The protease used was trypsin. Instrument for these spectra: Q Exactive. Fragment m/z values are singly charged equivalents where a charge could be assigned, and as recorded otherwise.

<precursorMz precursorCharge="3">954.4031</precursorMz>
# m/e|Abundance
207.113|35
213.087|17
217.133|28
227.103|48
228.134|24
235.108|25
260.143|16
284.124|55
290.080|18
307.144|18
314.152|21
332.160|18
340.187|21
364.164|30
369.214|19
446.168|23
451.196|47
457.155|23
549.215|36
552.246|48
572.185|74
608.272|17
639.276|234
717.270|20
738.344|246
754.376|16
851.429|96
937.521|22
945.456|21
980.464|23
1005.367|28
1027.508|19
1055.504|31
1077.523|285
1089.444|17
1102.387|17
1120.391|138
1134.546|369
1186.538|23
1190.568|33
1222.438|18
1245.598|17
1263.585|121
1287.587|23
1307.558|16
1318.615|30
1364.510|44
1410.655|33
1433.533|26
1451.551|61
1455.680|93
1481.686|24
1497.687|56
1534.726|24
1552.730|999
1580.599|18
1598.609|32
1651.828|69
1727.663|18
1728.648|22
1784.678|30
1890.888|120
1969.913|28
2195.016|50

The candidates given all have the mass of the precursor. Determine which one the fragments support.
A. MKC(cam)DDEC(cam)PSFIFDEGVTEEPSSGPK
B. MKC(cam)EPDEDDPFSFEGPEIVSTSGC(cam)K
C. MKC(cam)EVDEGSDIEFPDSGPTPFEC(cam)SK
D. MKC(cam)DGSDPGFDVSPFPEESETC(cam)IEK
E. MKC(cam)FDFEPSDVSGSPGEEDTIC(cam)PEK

Option B, MKC(cam)EPDEDDPFSFEGPEIVSTSGC(cam)K. Matched b and y ions: 1 for A, 22 for B, 2 for C, 2 for D and 2 for E.

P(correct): 99%
Annotation:
mz,ion
207.113,internal-FS-CO
213.087,internal-PD
227.103,internal-EP
235.108,internal-FS
260.143,b2+
284.124,internal-EGP
290.080,internal-C(cam)E
307.144,y2+
314.152,internal-PFS-H2O
332.160,internal-PFS
340.187,internal-PEI
364.164,y3+
451.196,y4+
457.155,internal-PDED
549.215,b4+
552.246,y5+
572.185,internal-PDEDD
608.272,internal-PFSFE
639.276,y6+
717.270,b12-H2O++
738.344,y7+
851.429,y8+
980.464,y9+
1005.367,b8+
1077.523,y10+
1102.387,b9-H2O+
1120.391,b9+
1134.546,y11+
1263.585,y12+
1364.510,b11+
1410.655,y13+
1433.533,b12-H2O+
1451.551,b12+
1497.687,y14+
1580.599,b13-H2O+
1598.609,b13+
1727.663,b14+
1784.678,b15+